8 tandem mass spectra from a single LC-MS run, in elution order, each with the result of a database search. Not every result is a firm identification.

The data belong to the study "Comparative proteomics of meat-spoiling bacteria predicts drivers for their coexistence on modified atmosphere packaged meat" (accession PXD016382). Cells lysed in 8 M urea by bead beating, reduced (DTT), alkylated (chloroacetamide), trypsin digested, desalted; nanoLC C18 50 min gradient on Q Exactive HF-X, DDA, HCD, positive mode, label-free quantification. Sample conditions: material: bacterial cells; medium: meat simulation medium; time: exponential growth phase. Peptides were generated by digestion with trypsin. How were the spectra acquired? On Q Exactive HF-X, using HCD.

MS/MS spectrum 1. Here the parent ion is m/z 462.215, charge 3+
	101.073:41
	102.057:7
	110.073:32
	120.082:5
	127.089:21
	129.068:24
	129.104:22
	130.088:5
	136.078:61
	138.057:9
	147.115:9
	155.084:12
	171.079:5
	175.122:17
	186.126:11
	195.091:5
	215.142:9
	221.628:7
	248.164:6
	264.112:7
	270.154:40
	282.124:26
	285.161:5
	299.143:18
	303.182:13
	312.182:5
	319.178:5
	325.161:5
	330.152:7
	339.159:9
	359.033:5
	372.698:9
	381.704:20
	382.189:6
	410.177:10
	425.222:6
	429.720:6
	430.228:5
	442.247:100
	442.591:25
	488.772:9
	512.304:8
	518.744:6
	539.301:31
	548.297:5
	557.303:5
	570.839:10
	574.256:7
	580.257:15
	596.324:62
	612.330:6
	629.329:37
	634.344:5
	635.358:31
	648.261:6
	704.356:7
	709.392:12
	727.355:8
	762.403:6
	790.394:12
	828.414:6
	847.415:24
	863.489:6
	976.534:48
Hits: unassigned

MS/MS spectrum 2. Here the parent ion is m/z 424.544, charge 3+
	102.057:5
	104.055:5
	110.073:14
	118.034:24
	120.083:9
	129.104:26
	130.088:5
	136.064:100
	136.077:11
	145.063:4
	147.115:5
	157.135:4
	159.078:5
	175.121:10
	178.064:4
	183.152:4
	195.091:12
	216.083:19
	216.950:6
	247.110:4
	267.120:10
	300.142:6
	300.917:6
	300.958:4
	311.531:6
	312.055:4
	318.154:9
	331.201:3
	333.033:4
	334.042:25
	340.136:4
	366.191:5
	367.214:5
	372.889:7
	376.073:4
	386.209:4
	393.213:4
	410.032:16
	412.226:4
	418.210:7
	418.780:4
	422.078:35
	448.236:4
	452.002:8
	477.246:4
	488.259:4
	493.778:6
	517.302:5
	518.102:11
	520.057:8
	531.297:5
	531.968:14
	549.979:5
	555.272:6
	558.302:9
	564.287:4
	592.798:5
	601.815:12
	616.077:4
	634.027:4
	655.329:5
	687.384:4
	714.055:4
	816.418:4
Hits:
* SGSSHEGVLNER | 90%
Theoretical neutral mass: 1270.5902 Da | Explained intensity: 12% | Cleavages seen: 8 of 11 | Protein's organism: Brochothrix thermosphacta
Peak identities: immonium E (102.057); immonium H (110.073); b2 (145.063); y1 (175.121); y3 (418.210); y8(2+) (477.246); y4 (531.297); y10-18(2+) (555.272); y10(2+) (564.287); y11(2+) (592.798); y6 (687.384); y7 (816.418)

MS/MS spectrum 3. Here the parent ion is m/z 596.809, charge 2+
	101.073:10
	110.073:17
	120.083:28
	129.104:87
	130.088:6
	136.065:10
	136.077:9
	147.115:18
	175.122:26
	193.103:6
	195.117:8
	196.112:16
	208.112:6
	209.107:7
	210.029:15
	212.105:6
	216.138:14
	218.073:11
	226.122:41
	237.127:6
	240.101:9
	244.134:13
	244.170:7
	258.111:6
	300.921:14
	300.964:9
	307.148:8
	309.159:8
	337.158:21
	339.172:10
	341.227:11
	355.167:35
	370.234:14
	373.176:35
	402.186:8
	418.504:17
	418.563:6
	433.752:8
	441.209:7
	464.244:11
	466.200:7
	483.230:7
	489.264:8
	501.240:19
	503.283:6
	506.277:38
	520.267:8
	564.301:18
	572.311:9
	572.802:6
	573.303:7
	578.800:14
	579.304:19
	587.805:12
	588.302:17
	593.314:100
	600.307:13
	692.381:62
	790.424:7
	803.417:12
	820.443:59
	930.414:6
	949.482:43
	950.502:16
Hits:
* [+27.9949]-SKEQVSPAYR | 75%
* S[+27.9949]KEQVSPAYR | 10%
Peak identities under the best match: immonium Q (101.073); immonium Y (136.077); y1 (175.122); a2 (216.138); b2-18 (226.122); internal-EQ-18 (240.101); b2 (244.134); internal-EQ (258.111); b3-18 (355.167); b3 (373.176); b4-18 (483.230); b4 (501.240); y4 (506.277); a5 (572.311); prec-18(2+) (587.805); prec-17(2+) (588.302); y5 (593.314); b5 (600.307); y6 (692.381); y7-17 (803.417); y7 (820.443); y8 (949.482)

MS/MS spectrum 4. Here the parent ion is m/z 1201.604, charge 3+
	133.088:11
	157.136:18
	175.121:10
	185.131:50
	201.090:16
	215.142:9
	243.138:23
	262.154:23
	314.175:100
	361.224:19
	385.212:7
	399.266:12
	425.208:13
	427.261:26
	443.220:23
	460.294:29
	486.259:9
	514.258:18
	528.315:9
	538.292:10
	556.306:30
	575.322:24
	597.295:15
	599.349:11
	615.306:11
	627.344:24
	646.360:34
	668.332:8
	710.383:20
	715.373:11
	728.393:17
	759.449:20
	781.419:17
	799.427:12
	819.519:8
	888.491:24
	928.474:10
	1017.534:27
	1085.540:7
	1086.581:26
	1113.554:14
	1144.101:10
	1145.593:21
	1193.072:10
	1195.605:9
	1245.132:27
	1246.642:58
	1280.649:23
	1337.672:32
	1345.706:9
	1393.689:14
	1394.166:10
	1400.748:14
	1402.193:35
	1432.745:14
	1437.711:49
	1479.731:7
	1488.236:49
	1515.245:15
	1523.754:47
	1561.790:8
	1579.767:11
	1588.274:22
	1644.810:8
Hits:
* LAELEATAENASDDNRLVQESVTQEEIADVVSR isolated at M+1 | 99%
Theoretical neutral mass: 3600.7391 Da | Explained intensity: 90% | Cleavages seen: 26 of 32 | Protein's organism: Brochothrix thermosphacta
Peak identities: a2 (157.136); y1 (175.121); b2 (185.131); internal-AE (201.090); internal-EL-28 (215.142); internal-EL (243.138); y2 (262.154); b3 (314.175); y3 (361.224); internal-ADVV (385.212); a4 (399.266); b4 (427.261); internal-AELE (443.220); y4 (460.294); b5-18 (538.292); b5 (556.306); y5 (575.322); a6 (599.349); y11-17(2+) (615.306); b6 (627.344); y6 (646.360); b7-18 (710.383); b7 (728.393); y7 (759.449); b8-18 (781.419); b8 (799.427); y8 (888.491); b9 (928.474); y9 (1017.534); b20(2+) (1085.540); y19(2+) (1086.581); b11 (1113.554); y20(2+) (1144.101); y10 (1145.593); prec-17(3+) (1195.605); y22(2+) (1245.132); y11 (1246.642); y23(2+) (1280.649); y24(2+) (1337.672); y12 (1345.706); y25-17(2+) (1393.689); y25(2+) (1402.193); y13 (1432.745); y26(2+) (1437.711); y27-17(2+) (1479.731); y27(2+) (1488.236); y28-17(2+) (1515.245); y28(2+) (1523.754); y14 (1561.790); y29-17(2+) (1579.767); y29(2+) (1588.274); y30(2+) (1644.810)

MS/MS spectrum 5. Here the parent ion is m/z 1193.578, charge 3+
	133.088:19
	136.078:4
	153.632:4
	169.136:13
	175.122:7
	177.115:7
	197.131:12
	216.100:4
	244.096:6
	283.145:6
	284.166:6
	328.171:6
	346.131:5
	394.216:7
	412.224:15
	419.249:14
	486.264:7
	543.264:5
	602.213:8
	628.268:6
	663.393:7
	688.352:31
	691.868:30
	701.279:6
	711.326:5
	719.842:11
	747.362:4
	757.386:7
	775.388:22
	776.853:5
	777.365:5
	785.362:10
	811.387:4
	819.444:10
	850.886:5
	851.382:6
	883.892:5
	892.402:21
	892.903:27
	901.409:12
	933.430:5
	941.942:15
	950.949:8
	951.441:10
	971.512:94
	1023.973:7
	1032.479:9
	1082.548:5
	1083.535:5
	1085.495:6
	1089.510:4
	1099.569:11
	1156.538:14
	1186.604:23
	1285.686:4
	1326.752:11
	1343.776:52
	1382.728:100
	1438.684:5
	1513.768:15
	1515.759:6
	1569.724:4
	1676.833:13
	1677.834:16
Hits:
* NEDNEVIDRAPNAMMTVYMPVSQPVSPGDMIR isolated at M+2 | 99%
Theoretical neutral mass: 3575.6517 Da | Explained intensity: 78% | Cleavages seen: 20 of 31 | Protein's organism: Brochothrix thermosphacta
Peak identities: immonium Y (136.078); internal-PV-28 (169.136); y1 (175.122); internal-PV (197.131); a2 (216.100); b2 (244.096); internal-APN (283.145); internal-PVS (284.166); internal-MPV (328.171); internal-PVSQ (412.224); y3 (419.249); y9(2+) (486.264); b5 (602.213); y6 (688.352); y13(2+) (691.868); b6 (701.279); b13-17(2+) (711.326); b13(2+) (719.842); y14(2+) (757.386); y7 (775.388); b14-17(2+) (776.853); b14(2+) (785.362); b15(2+) (850.886); b15(2+) 13C (851.382); b16-18(2+) (892.402); b16-17(2+) (892.903); b16(2+) (901.409); b17-18(2+) (941.942); b17(2+) (950.949); y9 (971.512); b18-17(2+) (1023.973); b18(2+) (1032.479); y10-17 (1082.548); b9 (1085.495); y10 (1099.569); b10 (1156.538); y11 (1186.604); y12 (1285.686); y13 (1382.728); b13 (1438.684); y14 (1513.768); b14 (1569.724); y15 (1676.833); y15 13C (1677.834)

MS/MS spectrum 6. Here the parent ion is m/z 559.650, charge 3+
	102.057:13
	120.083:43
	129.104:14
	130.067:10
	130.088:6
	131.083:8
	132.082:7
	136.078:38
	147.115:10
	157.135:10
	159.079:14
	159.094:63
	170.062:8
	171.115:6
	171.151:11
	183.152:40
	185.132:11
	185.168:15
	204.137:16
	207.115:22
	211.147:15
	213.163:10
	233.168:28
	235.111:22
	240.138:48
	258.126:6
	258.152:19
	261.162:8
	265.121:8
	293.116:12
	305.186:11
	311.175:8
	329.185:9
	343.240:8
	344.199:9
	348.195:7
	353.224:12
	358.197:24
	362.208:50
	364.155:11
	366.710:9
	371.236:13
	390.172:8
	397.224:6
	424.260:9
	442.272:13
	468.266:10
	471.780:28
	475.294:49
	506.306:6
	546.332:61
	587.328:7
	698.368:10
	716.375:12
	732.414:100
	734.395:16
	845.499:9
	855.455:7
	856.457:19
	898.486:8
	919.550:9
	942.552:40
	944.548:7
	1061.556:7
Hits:
* ASVIAYEPIWAIGTGK isolated at M+1 | 99%
Theoretical neutral mass: 1674.8981 Da | Explained intensity: 81% | Cleavages seen: 13 of 15 | Protein's organism: Brochothrix thermosphacta
Peak identities: immonium E (102.057); y1-18 (129.104); y1-17 (130.088); a2 (131.083); immonium Y (136.078); y1 (147.115); internal-IA-28 (157.135); b2 (159.079); immonium W (159.094); internal-IG (171.115); internal-PI-28 (183.152); internal-IA (185.132); internal-VI-28 (185.168); y2 (204.137); internal-AY-28 (207.115); internal-PI (211.147); internal-VI (213.163); internal-AY (235.111); b3-18 (240.138); internal-WA (258.126); b3 (258.152); internal-YE-28 (265.121); internal-YE (293.116); y3 (305.186); internal-IGTG (329.185); a4 (343.240); y4-18 (344.199); internal-IAY (348.195); b4-18 (353.224); y7-17(2+) (358.197); y4 (362.208); internal-AYE (364.155); y7(2+) (366.710); b4 (371.236); internal-YEP (390.172); b5-18 (424.260); b5 (442.272); internal-PIWA (468.266); y9(2+) (471.780); y5 (475.294); y6 (546.332); b6-18 (587.328); b7-18 (716.375); y7 (732.414); y8 (845.499); y9 (942.552)

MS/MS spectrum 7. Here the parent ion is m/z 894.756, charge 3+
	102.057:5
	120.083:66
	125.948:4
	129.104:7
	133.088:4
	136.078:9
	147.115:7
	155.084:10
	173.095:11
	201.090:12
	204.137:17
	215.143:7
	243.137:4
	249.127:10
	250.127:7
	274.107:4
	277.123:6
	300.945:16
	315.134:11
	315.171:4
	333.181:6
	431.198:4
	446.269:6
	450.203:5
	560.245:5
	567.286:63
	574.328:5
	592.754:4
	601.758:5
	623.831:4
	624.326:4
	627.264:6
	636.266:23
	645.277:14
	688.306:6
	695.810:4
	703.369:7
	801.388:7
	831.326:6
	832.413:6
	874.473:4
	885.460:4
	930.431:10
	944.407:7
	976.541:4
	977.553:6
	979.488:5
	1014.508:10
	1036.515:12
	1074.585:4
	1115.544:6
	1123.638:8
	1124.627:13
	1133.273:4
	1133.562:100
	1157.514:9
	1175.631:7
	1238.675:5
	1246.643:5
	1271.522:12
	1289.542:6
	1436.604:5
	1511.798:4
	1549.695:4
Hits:
* AENYSLELGSNSFIPGFEEQLEGK with an aluminium ion in place of three protons (+23.958 Da) (unlocalised) | 90%
Protein's organism: Brochothrix thermosphacta
Peak identities: immonium E (102.057); immonium F (120.083); y1-18 (129.104); immonium Y (136.078); y1 (147.115); internal-PG (155.084); a2 (173.095); b2 (201.090); y2 (204.137); internal-LE-28 (215.143); internal-LE (243.137); internal-FE-28 (249.127); internal-FE (277.123); b3 (315.134); y3-18 (315.171); y3 (333.181); internal-PGFE (431.198); y4 (446.269); internal-PGFEE (560.245); y10(2+) (567.286); y5 (574.328); y11(2+) (623.831); internal-PGFEEQ (688.306); y6 (703.369); b7 (831.326); y7 (832.413); b8 (944.407); y8 (979.488); y9 (1036.515); y10-18 (1115.544); y10 (1133.562); y11 (1246.643); b12-18 (1271.522); b12 (1289.542); b13 (1436.604); b14 (1549.695)

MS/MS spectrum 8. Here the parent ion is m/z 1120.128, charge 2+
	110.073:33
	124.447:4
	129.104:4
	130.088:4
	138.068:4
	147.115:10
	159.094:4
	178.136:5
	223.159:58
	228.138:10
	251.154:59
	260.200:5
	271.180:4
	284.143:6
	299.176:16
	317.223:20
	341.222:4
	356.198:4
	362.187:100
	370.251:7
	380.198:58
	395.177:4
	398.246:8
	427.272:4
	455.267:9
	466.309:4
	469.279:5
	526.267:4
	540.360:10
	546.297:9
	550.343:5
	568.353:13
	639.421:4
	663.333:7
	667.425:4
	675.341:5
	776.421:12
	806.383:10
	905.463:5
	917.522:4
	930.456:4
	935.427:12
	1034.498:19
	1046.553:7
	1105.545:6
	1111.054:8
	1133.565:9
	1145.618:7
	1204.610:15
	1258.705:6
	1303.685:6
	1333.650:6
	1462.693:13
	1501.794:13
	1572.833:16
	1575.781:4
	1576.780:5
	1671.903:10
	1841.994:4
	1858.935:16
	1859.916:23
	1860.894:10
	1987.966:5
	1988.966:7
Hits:
* GGLAVGIVAN[+0.9840]QIVENDITDVLK | 85%
* GGLAVGIVANQ[+0.9840]IVENDITDVLK | 10%
Theoretical neutral mass: 2238.2107 Da | Explained intensity: 23% | Cleavages seen: 12 of 21 | Protein's organism: Brochothrix thermosphacta
Peak identities under the best match: y1-18 (129.104); y1-17 (130.088); y1 (147.115); b3 (228.138); y2 (260.200); a4 (271.180); b4 (299.176); a5 (370.251); b5 (398.246); a6 (427.272); b6 (455.267); a7 (540.360); b7-18 (550.343); b7 (568.353); b8 (667.425); y9 (1046.553); y10 (1145.618); y11 (1258.705); y13 (1501.794); y14 (1572.833); y15 (1671.903); y17 (1841.994)